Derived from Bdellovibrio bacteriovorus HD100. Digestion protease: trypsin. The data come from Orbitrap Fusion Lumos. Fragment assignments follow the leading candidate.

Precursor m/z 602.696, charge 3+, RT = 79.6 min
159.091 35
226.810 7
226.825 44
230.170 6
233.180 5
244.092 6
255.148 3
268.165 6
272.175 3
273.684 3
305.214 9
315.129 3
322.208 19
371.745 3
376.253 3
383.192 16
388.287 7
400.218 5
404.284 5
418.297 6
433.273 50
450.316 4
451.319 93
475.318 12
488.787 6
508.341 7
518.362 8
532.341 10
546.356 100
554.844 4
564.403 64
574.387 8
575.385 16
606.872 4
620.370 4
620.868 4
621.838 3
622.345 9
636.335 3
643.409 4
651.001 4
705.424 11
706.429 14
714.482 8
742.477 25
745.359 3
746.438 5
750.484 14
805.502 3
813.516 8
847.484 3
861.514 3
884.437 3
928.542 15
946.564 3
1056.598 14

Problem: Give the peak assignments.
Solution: 546.36: b2+, 451.32: y1+, 564.40: y2+, 433.27: b1+, 159.09: immonium W, 742.48: b4+, 383.19: int PVAD, 928.54: b6+, 750.48: y3+, 1056.60: b7+, 305.21: cleaved tag, 813.52: b5+, 518.36: a2+, 714.48: a4+, 244.09: int DQ, 268.17: int PVA, 643.41: b3+, 315.13: int ADQ, 861.51: y4-NH3+

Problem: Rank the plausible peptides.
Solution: (+304.21)-QIPVADQWLK(+304.21)
Estimated confidence: 0.99